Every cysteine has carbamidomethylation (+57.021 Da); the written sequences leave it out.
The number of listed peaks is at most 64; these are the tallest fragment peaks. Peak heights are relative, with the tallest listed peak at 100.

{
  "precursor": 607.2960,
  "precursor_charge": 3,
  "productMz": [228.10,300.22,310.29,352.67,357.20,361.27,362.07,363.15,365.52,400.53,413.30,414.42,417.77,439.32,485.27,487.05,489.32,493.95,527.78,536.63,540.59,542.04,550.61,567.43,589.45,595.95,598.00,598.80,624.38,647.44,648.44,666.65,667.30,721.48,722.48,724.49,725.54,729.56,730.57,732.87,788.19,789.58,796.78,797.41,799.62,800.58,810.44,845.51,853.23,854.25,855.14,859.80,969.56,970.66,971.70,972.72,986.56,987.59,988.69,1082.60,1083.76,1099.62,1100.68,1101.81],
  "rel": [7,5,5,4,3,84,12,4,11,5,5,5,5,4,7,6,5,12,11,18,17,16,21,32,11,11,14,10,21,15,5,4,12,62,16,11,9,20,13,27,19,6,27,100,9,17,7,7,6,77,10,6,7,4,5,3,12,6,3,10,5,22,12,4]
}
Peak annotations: 310.29: y2 +ER(+6), 439.32: y3 +E, 567.43: y4 +Q, 624.38: y5 +G, 721.48: y6 +P, 361.27: y6^2, 417.77: y7^2 +L, 667.30: y11^2, 796.78: y13^2 +EM, 854.25: y14^2 +N, 228.10: b2 +IN, 357.20: b3 +E, 724.49: b6 +MVH, 986.56: b8 +FD, 493.95: b8^2, 1099.62: b9 +L, 550.61: b9^2, 788.19: y13-H2O^2, 969.56: b8-NH3, 1082.60: b9-NH3, 722.48: y6 M+1, 970.66: b8-NH3 M+1, 987.59: b8 M+1, 1083.76: b9-NH3 M+1, 1100.68: b9 M+1
Peptide candidates:
1. INEMVHFDLPGQEER(+6) (prob. 99%)
Mods: a heavy SILAC label on R15
Elemental formula: C72[13C]6H120N22O26S
Theoretical neutral mass: 1818.8666 Da
Mass error: -0.2 ppm
Matched intensity: 52%
Cleavages seen: 11 of 14
Source protein: ATPase family AAA domain-containing protein 3A (ATAD3A, Q9NVI7)
Residues: 467-481
Measured neutral mass: 1818.866 Da
Order not shown by the fragments: V5-H6, F7-D8, E14-R15

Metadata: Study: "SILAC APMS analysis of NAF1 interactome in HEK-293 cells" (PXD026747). The sample was prepared from Homo sapiens. Recorded for this sample: strain: Flp-In T-REx 293; material: cells; time: 3 h induction. The digestion used trypsin. The instrument used was LTQ Orbitrap Elite. MS2 resolution: low (0.5 m/z tolerance).